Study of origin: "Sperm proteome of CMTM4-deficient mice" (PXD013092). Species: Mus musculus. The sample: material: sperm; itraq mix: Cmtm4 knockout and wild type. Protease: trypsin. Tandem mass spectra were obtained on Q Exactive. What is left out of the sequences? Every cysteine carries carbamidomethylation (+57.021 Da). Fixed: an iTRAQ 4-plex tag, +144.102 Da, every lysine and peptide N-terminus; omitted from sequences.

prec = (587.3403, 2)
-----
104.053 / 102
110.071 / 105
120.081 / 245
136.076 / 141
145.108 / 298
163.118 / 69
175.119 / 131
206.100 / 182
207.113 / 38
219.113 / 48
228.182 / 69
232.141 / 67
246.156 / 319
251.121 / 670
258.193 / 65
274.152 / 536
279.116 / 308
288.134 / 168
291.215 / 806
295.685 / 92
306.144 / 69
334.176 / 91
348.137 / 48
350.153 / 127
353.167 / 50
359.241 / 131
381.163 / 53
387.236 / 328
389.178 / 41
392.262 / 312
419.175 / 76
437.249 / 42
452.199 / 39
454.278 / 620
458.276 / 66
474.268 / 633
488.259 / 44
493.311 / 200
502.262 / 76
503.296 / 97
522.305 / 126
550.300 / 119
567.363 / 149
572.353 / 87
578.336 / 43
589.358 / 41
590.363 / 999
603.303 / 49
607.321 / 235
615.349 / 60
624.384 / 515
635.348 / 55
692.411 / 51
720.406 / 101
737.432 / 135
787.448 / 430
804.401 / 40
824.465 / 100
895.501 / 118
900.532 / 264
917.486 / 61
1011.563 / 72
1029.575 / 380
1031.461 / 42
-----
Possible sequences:
- ELYGLYK - near certain, 99%
PTMs: only the fixed ones
Molecular formula: C51[13C]6H88N10[15N]2O14
Calculated monoisotopic mass: 1172.6685 Da
Precursor mass error: -2.1 ppm
Explained intensity: 45%
Bond coverage: 6 of 6
Protein: Acyl-CoA-binding domain-containing protein 7 (Acbd7, Q9D258)
Protein positions: 28-34
Residues whose order the peaks leave open: none
Labelled peaks:
ion	m/z
y(1)+	291.215
y(2)+	454.278
b(1)+	274.152
y(4)+	624.384
y(5)+	787.448
b(2)+	387.236
a(1)+	246.156
tag ion	145.108
y(6)+	900.532
b(4)+	607.321
y(3)+	567.363
Y immonium	136.076
a(2)+	359.241
a(3)+	522.305
b(3)+	550.300
b(5)+	720.406
internal LYG	334.176
a(5)+	692.411
p-H2O++	578.336
y(2)-NH3+	437.249